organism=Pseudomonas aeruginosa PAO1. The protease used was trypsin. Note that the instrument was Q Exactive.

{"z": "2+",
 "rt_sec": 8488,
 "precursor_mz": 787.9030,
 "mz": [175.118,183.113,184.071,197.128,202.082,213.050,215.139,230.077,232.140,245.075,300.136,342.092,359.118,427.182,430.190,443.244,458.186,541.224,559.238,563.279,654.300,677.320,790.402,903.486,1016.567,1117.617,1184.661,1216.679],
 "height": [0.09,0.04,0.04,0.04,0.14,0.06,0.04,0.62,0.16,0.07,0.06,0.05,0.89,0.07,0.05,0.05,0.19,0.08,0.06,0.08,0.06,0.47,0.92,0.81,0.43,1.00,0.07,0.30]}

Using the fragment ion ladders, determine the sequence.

The precursor sits at m/z 787.9030 with charge 2+, so the neutral mass is 1573.791 Da.

For the y series, read from the C-terminus and start from water plus a proton (19.018):
y1 175.118: +156.100 = R
y2 232.140: +57.022 = G
y 563.279: +331.139 = a gap (residues unknown)
y 677.320: +114.041 = N
y 790.402: +113.082 = L/I
y 903.486: +113.084 = L/I
y 1016.567: +113.081 = L/I
y 1117.617: +101.050 = T
y 1216.679: +99.062 = V
Last y ion to MH+: 358.12 = a gap (residues unknown)

b ions read from the N-terminal end; the starting point is a proton (1.007):
b2 230.077: +229.070 = possibly D + N (order not shown)
b3 359.118: +129.041 = E
b4 458.186: +99.068 = V
b5 559.238: +101.052 = T

These steps get as far as [229.070 Da]EVTLLLN[331.139 Da]GR, leaving the gaps open. L stands for leucine or isoleucine, which have the same mass.

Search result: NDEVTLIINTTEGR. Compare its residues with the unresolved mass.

ND accounts for the 229.070 gap (calc. 229.070).
TTE accounts for the 331.139 gap (calc. 331.138).
The peptide's calculated mass is 1573.795 Da.

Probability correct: 0.99
Peak identities:
175.118: y1
197.128: internal TL-H2O
202.082: a2
213.050: b2-NH3
215.139: internal TL
230.077: b2
232.140: y2
245.075: internal DE
342.092: b3-NH3
359.118: b3
430.190: a4
443.244: y8-H2O++
458.186: b4
541.224: b5-H2O
559.238: b5
563.279: y5
654.300: b6-H2O
677.320: y6
790.402: y7
903.486: y8
1016.567: y9
1117.617: y10
1216.679: y11